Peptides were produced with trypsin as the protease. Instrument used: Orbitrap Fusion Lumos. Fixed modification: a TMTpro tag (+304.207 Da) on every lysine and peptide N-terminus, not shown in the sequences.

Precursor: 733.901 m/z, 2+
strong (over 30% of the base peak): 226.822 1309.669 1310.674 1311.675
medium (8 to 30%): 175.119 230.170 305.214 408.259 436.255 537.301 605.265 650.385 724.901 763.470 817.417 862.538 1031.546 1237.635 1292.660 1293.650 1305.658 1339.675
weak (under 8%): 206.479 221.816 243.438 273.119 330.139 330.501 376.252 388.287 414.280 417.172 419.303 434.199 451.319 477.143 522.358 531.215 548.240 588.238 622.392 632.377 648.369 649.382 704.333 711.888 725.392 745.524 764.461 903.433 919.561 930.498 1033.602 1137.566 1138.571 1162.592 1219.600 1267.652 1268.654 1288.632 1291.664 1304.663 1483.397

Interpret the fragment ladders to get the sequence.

The precursor m/z of 733.901 at charge 2+ translates to a neutral mass of 1465.787 Da.

The y series goes from the C-terminus, and its starting value is water plus a proton (19.018):
y1 175.119: +156.101 = R
y 434.199: +259.080 = tentatively M + Q, order unknown
y 548.240: +114.041 = N
y 605.265: +57.025 = G
y 704.333: +99.068 = V
y 817.417: +113.084 = L/I
y 930.498: +113.081 = L/I
y 1031.546: +101.048 = T
The last y ion falls 435.25 short of MH+, which corresponds to M with the terminal +304.21

b series, N-terminal end first, starting from the mass of a proton (1.007):
b1 436.255: +435.248 = M with the terminal +304.21
b2 537.301: +101.046 = T
b3 650.385: +113.084 = L/I
b4 763.470: +113.085 = L/I
b5 862.538: +99.068 = V
b6 919.561: +57.023 = G
b7 1033.602: +114.041 = N

The steps fix MTLLVGN<gap 259.080>R, where a mass stands for residues that they leave open. Mass does not tell L from I, so L stands for either.

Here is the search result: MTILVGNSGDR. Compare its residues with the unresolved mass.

259.080 = SGD (calculated 259.080)
Whole peptide: calculated 1465.788 Da, measured 1465.787.

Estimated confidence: 99%
Peak annotations: {"y1": 175.119, "b4": 763.470, "y10": 1031.546, "b3": 650.385, "b1": 436.255, "b5": 862.538, "b2": 537.301, "y8": 817.417, "p-H2O++": 724.901, "y6": 605.265, "whole tag": 305.214, "a1": 408.259, "y9": 930.498, "y7": 704.333, "y4": 434.199, "a3": 622.392, "y6-NH3": 588.238, "y5": 548.240, "b3-H2O": 632.377, "b6": 919.561, "p-NH3++": 725.392, "y5-NH3": 531.215, "y4-NH3": 417.172, "b7": 1033.602, "y3-NH3": 330.139, "y2-NH3": 273.119}